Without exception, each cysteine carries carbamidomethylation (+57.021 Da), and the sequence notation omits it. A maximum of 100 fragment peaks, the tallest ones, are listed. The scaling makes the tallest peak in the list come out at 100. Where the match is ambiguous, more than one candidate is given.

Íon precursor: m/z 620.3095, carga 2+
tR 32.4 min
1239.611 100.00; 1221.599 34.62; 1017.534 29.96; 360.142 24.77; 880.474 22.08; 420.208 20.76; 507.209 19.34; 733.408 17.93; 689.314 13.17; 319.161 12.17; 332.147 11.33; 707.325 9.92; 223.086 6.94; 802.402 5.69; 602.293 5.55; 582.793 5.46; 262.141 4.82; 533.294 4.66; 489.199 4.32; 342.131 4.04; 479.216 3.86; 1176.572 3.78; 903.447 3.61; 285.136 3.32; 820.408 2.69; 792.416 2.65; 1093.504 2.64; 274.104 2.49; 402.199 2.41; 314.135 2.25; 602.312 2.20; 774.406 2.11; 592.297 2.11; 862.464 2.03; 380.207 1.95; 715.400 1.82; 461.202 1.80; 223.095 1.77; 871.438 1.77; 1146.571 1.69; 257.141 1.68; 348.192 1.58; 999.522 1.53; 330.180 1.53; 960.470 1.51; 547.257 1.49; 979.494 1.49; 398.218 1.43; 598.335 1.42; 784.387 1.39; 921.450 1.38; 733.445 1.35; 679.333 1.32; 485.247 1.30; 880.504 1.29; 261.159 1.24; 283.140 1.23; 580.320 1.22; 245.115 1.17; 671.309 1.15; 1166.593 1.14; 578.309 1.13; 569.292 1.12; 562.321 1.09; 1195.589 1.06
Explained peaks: {"y2": 262.141, "y3": 319.161, "y4": 420.208, "y5": 533.294, "y7": 733.408, "y8": 880.474, "y9": 1017.534, "b3": 360.142, "b4": 507.209, "b6": 707.325, "b7": 820.408, "b8": 921.450, "b10": 1093.504, "b10^2": 547.257, "y2-NH3": 245.115, "y4-H2O": 402.199, "y6-H2O": 602.312, "y7-H2O": 715.400, "y8-H2O": 862.464, "y9-H2O": 999.522, "y10-NH3^2": 569.292, "b3-H2O": 342.131, "b4-H2O": 489.199, "b6-H2O": 689.314, "b7-H2O": 802.402, "b8-H2O": 903.447, "b9-H2O": 960.470, "a3": 332.147, "a4": 479.216, "a6": 679.333, "a7": 792.416, "p": 1239.611, "internal-HF-CO": 257.141, "internal-FL": 261.159, "internal-TGD": 274.104, "internal-HF": 285.136, "internal-FLS-H2O": 330.180, "internal-FLS": 348.192, "internal-HFL": 398.218, "internal-HFLS": 485.247}
Peptide: [+27.9949]-GHHFLSITGDK
Probability: 85%
Precursor error: +0.0 ppm; Explained intensity: 80%; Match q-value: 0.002; Order not shown by the fragments: G1-H2, L5-S6

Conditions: Experimental condition: extract: PBS wash with protease inhibitors. The protein sample was treated with trypsin for digestion. Measured on timsTOF Pro.